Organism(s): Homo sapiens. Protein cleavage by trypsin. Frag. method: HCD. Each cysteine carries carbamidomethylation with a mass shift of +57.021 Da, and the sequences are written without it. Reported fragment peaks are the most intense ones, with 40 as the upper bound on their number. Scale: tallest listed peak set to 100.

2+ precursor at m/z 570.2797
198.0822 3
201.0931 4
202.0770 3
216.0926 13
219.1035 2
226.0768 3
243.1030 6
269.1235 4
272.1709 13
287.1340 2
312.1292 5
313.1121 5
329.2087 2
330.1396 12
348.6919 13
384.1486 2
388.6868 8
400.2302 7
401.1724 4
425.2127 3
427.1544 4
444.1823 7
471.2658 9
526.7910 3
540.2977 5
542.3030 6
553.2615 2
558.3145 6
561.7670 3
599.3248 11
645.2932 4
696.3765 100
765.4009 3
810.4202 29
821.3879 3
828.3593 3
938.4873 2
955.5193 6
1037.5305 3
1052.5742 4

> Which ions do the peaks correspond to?
y2 = 272.1709 | y3 = 400.2302 | y4 = 471.2658 | y5 = 542.3030 | y6 = 599.3248 | y7 = 696.3765 | y7++ = 348.6919 | y8 = 810.4202 | b3 = 330.1396 | b4 = 444.1823 | b3-H2O = 312.1292 | b3-NH3 = 313.1121 | b4-NH3 = 427.1544 | precursor-NH3++ = 561.7670 | internal-NPG = 269.1235 | internal-PGAAQ = 425.2127

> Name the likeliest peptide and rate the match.
[+43.0058]-ASQNPGAAQPR, probability 0.99